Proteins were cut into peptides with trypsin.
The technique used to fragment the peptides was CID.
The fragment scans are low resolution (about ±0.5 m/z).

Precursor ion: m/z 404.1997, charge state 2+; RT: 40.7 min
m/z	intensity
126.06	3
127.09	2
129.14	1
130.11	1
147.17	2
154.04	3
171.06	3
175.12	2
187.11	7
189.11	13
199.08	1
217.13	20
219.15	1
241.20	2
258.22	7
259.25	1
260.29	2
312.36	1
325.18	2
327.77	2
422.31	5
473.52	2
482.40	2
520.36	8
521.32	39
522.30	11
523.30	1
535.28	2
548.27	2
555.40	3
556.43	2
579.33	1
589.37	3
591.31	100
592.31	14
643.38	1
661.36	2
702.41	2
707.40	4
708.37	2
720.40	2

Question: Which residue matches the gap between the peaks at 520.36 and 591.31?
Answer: The gap equals 70.95 and corresponds to alanine (A), which has a residue mass of 71.04.

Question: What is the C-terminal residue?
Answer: Lysine [K].

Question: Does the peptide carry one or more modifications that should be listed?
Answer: None.

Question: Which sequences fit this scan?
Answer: SEAEMLK
Conf.: high
Could also be: none close

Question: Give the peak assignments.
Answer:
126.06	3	unknown
127.09	2	unknown
129.14	1	unknown
130.11	1	unknown
147.17	2	y1
154.04	3	unknown
171.06	3	unknown
175.12	2	unknown
187.11	7	unknown
189.11	13	a2
199.08	1	unknown
217.13	20	b2
219.15	1	unknown
241.20	2	unknown
258.22	7	unknown
259.25	1	unknown
260.29	2	y2
312.36	1	unknown
325.18	2	unknown
327.77	2	unknown
422.31	5	unknown
473.52	2	unknown
482.40	2	unknown
520.36	8	y4
521.32	39	unknown
522.30	11	unknown
523.30	1	unknown
535.28	2	unknown
548.27	2	unknown
555.40	3	unknown
556.43	2	unknown
579.33	1	unknown
589.37	3	unknown
591.31	100	y5
592.31	14	y5 M+1
643.38	1	unknown
661.36	2	unknown
702.41	2	y6-H2O
707.40	4	unknown
708.37	2	unknown
720.40	2	unknown

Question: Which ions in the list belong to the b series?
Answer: b2.

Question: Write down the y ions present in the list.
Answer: y1, y2, y4 and y5.